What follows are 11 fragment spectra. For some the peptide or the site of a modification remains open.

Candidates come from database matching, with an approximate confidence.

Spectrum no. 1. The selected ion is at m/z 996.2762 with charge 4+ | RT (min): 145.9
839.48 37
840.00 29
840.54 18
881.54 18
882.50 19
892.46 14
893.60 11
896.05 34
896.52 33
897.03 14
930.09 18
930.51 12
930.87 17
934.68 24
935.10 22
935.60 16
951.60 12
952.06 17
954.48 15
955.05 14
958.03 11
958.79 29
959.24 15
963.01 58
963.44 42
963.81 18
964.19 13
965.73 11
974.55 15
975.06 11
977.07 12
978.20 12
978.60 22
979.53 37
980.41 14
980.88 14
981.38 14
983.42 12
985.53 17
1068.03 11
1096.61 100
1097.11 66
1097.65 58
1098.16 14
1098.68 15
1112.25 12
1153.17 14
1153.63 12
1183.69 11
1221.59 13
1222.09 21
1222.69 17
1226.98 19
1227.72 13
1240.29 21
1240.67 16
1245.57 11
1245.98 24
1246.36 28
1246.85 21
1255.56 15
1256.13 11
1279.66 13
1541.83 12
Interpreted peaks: -
Interpretation: none found

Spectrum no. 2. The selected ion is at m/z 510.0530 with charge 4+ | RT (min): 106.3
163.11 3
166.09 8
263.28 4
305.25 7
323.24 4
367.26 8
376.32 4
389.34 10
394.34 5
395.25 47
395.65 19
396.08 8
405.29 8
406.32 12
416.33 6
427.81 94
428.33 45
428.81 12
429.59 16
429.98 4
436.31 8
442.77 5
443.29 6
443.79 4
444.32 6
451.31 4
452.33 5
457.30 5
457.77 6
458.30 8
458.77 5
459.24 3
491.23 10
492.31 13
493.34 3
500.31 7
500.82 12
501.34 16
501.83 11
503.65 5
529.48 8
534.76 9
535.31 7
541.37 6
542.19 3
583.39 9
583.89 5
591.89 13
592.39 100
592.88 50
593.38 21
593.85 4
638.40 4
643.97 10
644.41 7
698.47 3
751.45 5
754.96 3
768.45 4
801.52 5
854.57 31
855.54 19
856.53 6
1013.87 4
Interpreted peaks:
416.33: y3
529.48: y4
854.57: y7
427.81: y7++
643.97: y8++
429.59: y8+++
801.52: y11++
534.76: y11+++
436.31: b1
638.40: b3
751.45: b4
592.39: b5++
698.47: b7++
754.96: b8++
855.54: y7 isotope
Interpretation: (itraq8)-MN(deam)SIK(itraq8)PDLIQLR 95%
PTMs: an iTRAQ 8-plex tag on the N-terminus, deamidation on N2 and an iTRAQ 8-plex tag on K5 | Error: -4.1 ppm | Bonds covered: 7 of 11

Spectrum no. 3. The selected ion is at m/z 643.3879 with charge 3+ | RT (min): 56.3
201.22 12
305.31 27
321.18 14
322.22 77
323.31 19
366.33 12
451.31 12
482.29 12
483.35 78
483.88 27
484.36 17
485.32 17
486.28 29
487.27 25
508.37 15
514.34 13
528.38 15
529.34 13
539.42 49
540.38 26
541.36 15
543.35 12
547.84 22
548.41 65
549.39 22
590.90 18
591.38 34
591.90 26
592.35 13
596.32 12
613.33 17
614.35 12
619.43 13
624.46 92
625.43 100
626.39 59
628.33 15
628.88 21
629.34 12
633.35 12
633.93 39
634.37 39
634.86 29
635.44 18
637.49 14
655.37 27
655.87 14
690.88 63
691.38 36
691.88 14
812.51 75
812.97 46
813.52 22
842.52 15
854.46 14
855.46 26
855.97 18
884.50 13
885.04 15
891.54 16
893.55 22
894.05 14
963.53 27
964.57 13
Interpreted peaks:
451.31: y1
548.41: y2
619.43: y3
963.53: y6
482.29: y6++
596.32: y8++
483.35: b3++
547.84: b4++
591.38: b5++
655.37: b6++
690.88: b7++
637.49: prec-H2O+++
549.39: y2 isotope
964.57: y6 isotope
Interpretation: (itraq8)-K(itraq8)LN(deam)ESQAPK(itraq8) 98%
PTMs: an iTRAQ 8-plex tag on the N-terminus, an iTRAQ 8-plex tag on K1, deamidation on N3 and an iTRAQ 8-plex tag on K9 | Error: -4.6 ppm | Bonds covered: 7 of 8 | Protein: Immunoglobulin G-binding protein A (spa, P38507)

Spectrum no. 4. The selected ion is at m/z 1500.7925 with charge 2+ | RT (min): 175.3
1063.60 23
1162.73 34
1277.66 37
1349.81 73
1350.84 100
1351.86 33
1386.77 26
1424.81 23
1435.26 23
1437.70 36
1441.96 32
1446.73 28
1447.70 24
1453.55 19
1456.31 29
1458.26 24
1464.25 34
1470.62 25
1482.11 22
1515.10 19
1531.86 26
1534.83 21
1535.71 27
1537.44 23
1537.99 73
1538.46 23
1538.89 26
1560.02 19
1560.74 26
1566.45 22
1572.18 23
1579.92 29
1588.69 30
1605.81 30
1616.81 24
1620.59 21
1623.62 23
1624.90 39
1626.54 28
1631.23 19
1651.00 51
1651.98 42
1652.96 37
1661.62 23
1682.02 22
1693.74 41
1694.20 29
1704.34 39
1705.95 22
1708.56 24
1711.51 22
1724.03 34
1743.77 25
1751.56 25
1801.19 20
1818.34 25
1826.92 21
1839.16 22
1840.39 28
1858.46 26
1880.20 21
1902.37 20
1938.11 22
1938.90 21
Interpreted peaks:
1350.84: y12
1724.03: y15
1839.16: y16
1938.11: y17
1063.60: b7
1162.73: b8
1277.66: b9
1424.81: b10
1537.99: b11
1651.00: b12
1351.86: y12 isotope
1651.98: b12 isotope
Interpretation: (itraq8)-EESQSVVVDFLLPTGVYLN(deam)FPVSR 65%

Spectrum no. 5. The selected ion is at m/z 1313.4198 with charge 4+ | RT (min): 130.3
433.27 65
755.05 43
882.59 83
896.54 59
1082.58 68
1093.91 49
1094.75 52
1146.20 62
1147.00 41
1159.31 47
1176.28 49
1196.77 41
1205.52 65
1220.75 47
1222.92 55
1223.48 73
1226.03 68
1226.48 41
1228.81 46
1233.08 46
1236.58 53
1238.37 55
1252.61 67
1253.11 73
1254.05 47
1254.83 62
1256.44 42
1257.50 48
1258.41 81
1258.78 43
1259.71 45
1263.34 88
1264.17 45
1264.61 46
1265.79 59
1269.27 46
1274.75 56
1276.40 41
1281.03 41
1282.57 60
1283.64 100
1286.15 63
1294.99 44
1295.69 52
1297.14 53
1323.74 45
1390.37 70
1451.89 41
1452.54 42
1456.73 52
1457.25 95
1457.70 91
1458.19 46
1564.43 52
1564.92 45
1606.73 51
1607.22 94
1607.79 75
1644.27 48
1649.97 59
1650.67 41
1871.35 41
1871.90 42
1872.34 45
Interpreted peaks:
896.54: y7
1082.58: y8
1282.57: y10
1323.74: y22++
1871.35: y30++
1606.73: y38+++
433.27: b1
882.59: b6
755.05: b9++
Interpretation: (itraq8)-QPAPALPPK(itraq8)PPK(itraq8)PTTVANNSMNNN(deam)MSLQDAEWYWGDISR isolated at M+1 10%; (itraq8)-QPAPALPPK(itraq8)PPK(itraq8)PTTVANN(deam)SMNNNMSLQDAEWYWGDISR isolated at M+1 10%; (itraq8)-QPAPALPPK(itraq8)PPK(itraq8)PTTVANNSMN(deam)NNMSLQDAEWYWGDISR isolated at M+1 10%; (itraq8)-QPAPALPPK(itraq8)PPK(itraq8)PTTVANNSMNN(deam)NMSLQDAEWYWGDISR isolated at M+1 10%

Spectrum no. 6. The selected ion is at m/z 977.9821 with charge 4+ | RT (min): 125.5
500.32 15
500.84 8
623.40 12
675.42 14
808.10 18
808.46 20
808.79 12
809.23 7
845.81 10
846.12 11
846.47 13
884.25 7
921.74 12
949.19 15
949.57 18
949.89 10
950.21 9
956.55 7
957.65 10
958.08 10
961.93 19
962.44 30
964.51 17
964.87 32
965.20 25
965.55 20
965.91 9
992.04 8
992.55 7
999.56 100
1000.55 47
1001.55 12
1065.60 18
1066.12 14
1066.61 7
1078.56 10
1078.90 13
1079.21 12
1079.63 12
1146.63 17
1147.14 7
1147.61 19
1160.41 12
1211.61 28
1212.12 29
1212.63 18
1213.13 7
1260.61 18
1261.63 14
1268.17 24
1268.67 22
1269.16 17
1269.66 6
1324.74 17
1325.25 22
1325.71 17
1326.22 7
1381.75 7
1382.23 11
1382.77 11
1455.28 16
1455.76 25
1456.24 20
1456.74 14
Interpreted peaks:
675.42: y5
999.56: y8
500.32: y8++
1146.63: y9
1260.61: y10
808.46: y13++
956.55: b11++
992.04: b12++
1065.60: b13++
1147.14: b14++
1211.61: b15++
1268.17: b16++
1324.74: b17++
1381.75: b18++
1455.28: b19++
962.44: b6-H2O
1000.55: y8 isotope
1261.63: y10 isotope
Interpretation: (itraq8)-ADNNFNK(itraq8)EQQNAFYEILNM(ox)PNLNEEQR isolated at M+1 50%; (itraq8)-ADNNFNK(itraq8)EQQNAFYEILN(deam)M(ox)PNLNEEQR 15%; (itraq8)-ADNNFNK(itraq8)EQQNAFYEILNM(ox)PN(deam)LNEEQR 5%

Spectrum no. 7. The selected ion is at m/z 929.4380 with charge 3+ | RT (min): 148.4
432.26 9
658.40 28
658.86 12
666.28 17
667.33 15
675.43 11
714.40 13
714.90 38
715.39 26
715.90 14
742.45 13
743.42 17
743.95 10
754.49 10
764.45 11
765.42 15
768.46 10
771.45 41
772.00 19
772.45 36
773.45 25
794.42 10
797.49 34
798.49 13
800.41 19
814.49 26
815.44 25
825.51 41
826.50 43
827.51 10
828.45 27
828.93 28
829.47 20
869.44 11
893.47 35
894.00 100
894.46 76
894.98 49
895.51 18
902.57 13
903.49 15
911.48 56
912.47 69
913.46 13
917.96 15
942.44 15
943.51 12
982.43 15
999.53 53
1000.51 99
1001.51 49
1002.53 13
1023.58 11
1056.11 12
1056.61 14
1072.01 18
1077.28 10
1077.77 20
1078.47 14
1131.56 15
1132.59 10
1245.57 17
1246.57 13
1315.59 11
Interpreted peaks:
432.26: y3
903.49: y7
1000.51: y8
1131.56: y9
1245.57: y10
1023.58: b6
1315.59: b8
771.45: b10++
828.45: b11++
894.00: b12++
942.44: b13++
999.53: b14++
1056.11: b15++
982.43: y8-H2O or y16-H2O++
1001.51: y8 isotope
1132.59: y9 isotope
1246.57: y10 isotope
Interpretation: (itraq8)-EQQN(deam)AFYEILNMPNLN(deam)EEQR 25%; (itraq8)-EQ(deam)QNAFYEILNMPNLN(deam)EEQR 15%; (itraq8)-EQQ(deam)NAFYEILNMPNLN(deam)EEQR 15%; (itraq8)-EQQN(deam)AFYEILNMPN(deam)LNEEQR 10%
The doubt is over which residue is modified.

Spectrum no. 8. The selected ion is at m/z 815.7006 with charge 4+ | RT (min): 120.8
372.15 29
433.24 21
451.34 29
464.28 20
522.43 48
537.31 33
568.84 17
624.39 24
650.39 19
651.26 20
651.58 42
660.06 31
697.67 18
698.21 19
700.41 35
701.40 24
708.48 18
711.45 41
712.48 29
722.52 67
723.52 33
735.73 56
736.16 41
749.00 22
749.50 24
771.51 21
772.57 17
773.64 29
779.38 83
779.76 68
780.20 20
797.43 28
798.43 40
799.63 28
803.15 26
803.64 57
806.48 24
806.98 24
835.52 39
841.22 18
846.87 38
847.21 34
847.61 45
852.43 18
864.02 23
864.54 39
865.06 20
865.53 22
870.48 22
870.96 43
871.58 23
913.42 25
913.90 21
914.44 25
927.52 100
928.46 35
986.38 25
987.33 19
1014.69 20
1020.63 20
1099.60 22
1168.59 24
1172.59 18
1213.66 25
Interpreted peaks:
451.34: y1
522.43: y2
651.58: y3
722.52: y4
835.52: y5
624.39: b3
749.50: b8++
806.98: b9++
864.54: b10++
1020.63: b13++
1099.60: b15++
723.52: y4 isotope
Interpretation: (itraq8)-N(deam)GFIQSLK(itraq8)DDPSQSANLLAEAK(itraq8) 80%; (itraq8)-NGFIQ(deam)SLK(itraq8)DDPSQSANLLAEAK(itraq8) 15%
The doubt is over which residue is modified.
Protein: Immunoglobulin G-binding protein A (spa, P38507)

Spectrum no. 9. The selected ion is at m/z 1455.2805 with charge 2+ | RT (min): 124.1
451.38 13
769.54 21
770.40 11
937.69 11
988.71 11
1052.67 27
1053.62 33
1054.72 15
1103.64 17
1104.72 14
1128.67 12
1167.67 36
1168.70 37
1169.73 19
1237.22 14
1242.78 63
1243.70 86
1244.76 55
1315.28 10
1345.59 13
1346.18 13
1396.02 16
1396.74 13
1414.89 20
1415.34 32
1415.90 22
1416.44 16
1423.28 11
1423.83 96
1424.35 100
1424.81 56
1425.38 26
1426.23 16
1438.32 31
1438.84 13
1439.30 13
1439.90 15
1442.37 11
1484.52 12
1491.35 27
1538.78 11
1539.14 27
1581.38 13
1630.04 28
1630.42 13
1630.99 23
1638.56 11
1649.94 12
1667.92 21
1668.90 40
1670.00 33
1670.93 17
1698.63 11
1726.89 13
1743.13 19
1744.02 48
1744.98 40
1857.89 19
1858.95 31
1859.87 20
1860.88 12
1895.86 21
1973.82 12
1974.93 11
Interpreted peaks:
451.38: y1
937.69: y5
1052.67: y6
1167.67: y7
1396.02: y9
1667.92: y12
769.54: b4
1242.78: b8
1743.13: b13
1857.89: b14
1649.94: y12-H2O
1396.74: b10-NH3
770.40: b4 isotope
Interpretation: (itraq8)-IITHPNFN(deam)GNTLDN(deam)DIM(ox)LIK(itraq8) 70%; (itraq8)-IITHPN(deam)FNGNTLDN(deam)DIM(ox)LIK(itraq8) 15%
The doubt is over which residue is modified.
Protein: Trypsin (P00761)

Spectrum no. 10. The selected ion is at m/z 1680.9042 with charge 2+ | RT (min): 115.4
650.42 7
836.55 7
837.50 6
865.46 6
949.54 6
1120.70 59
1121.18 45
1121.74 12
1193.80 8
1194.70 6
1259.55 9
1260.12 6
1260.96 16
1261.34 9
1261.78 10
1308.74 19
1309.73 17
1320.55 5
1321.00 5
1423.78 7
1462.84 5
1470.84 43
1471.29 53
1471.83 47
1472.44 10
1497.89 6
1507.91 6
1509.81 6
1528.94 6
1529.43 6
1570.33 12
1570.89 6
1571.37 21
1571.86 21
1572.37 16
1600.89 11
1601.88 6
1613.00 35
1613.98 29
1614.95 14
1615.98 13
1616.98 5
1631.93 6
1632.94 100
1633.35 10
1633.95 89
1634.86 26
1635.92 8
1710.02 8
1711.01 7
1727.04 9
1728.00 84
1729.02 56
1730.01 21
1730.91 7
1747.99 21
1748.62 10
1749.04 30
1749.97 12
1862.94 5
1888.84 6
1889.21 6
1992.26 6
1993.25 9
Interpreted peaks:
650.42: y3
836.55: y5
949.54: y6
1320.55: y10
1632.94: y13
1747.99: y14
1862.94: y15
1471.29: y22++
865.46: b5
1497.89: b8
1613.00: b9
1728.00: b10
1710.02: b10-H2O
1613.98: b9 isotope
1729.02: b10 isotope
Interpretation: (itraq8)-N(deam)GFIQSLK(itraq8)DDPSQSANVLGEAQK(itraq8) isolated at M+1 90%
PTMs: an iTRAQ 8-plex tag on the N-terminus, deamidation on N1, an iTRAQ 8-plex tag on K8 and an iTRAQ 8-plex tag on K23 | Bonds covered: 9 of 22 | Protein: Immunoglobulin G-binding protein A (spa, P38507)

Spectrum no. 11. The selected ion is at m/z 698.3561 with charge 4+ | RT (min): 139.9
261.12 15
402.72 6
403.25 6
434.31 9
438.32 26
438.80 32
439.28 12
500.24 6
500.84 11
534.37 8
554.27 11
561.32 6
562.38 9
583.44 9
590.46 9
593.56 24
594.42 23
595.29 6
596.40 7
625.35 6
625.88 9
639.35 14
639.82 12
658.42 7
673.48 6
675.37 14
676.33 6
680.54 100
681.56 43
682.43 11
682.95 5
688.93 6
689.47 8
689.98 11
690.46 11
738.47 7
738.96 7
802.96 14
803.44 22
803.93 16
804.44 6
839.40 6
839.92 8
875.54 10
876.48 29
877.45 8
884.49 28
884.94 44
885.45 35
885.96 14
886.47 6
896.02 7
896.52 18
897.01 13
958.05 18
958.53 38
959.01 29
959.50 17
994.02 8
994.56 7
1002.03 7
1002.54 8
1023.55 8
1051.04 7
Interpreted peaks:
561.32: y4
675.37: y5
500.24: y8++
625.35: y10++
738.47: y12++
802.96: y13++
884.94: y14++
958.05: y15++
639.35: y15+++
1051.04: y17++
434.31: b1
562.38: b2
690.46: b3
876.48: b5
438.80: b5++
1023.55: b6
839.92: b11++
896.52: b12++
1002.03: b14++
885.45: y7-NH3
534.37: a2
676.33: y5 isotope
877.45: b5 isotope
Interpretation: (itraq8)-EQQN(deam)AFYEILHLPNLNEEQR 30%; (itraq8)-EQQNAFYEILHLPN(deam)LNEEQR 30%
The doubt is over which residue is modified.

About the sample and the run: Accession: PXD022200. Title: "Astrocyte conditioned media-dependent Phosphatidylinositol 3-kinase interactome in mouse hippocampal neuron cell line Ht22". The sample under study is from Mus musculus. Light formalin crosslinking, p85 PI3K immunoprecipitation, urea denaturation, TCEP/4-vinylpyridine, trypsin digest, iTRAQ 8plex, pooled; C18 pH 2 cleanup plus high-pH RP fractions; 260-min nano-LC C18, Orbitrap Fusion SPS-MS3 reporter quantification. The sample: strain: Ht22; material: cells; extract: PI3K p85 immunoprecipitate; mixed channels: astrocyte conditioned media x3, cell-free media x3, blocking-peptide negative control. Protease: trypsin. Fragmentation: CID; instrument: Orbitrap Fusion. MS2 resolution: low (0.5 m/z tolerance).